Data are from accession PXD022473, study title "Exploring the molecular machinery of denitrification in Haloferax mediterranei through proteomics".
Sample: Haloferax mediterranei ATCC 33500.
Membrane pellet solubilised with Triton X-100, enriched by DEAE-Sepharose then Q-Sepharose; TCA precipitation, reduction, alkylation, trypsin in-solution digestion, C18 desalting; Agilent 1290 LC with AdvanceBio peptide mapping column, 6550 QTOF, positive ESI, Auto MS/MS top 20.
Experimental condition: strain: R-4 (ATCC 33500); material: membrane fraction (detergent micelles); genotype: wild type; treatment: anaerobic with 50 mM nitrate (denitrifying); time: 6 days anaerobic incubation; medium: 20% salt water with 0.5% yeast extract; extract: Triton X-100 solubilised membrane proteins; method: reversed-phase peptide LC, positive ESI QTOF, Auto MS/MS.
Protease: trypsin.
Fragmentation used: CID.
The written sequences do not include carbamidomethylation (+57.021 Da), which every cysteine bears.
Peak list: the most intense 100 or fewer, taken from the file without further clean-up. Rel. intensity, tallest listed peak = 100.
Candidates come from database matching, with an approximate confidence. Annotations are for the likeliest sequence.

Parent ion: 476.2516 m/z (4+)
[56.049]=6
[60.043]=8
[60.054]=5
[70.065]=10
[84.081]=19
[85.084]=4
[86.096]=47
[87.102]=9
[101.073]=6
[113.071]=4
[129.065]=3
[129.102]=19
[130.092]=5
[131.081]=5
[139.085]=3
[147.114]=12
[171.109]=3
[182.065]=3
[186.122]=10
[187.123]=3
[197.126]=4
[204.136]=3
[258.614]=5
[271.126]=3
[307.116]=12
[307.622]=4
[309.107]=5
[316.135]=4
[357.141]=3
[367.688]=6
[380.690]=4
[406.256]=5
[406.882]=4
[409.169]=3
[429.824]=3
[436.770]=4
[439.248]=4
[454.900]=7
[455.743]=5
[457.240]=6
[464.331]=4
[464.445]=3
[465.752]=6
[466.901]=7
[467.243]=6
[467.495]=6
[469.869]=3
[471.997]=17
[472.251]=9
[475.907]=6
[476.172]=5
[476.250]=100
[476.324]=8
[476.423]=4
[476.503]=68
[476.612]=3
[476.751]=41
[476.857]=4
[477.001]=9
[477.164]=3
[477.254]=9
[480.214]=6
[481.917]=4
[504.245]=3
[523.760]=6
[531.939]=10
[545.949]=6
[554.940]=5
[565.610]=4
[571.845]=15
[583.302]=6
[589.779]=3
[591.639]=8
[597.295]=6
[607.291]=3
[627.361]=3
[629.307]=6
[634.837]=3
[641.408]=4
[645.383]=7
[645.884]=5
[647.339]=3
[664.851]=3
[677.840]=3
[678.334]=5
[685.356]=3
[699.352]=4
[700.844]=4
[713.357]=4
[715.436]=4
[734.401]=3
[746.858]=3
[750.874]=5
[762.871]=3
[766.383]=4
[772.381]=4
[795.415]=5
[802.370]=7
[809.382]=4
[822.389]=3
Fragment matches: 70.065 [imm(P)] | 84.081 [imm(K-NH3)] | 85.084 [imm(K-NH3) iso1] | 86.096 [imm(L/I)] | 129.102 [y1-H2O] | 147.114 [y1] | 186.122 [y2-H2O] | 204.136 [y2] | 471.997 [precursor-NH3^4] | 472.251 [precursor-NH3^4 iso1] | 476.250 [precursor^4] | 476.503 [precursor^4 iso1] | 476.751 [precursor^4 iso2] | 477.001 [precursor^4 iso3] | 571.845 [y11^2] | 645.383 [y12^2] | 645.884 [y12^2 iso1] | 699.352 [b13^2] | 713.357 [y13-NH3^2] | 715.436 [y7] | 795.415 [y14^2]
Proposed sequence: IGAAFDFGTLRPILTSGK plus a calcium ion in place of two protons (+37.947 Da), site not determined 40%
Precursor neutral mass: 1900.977 Da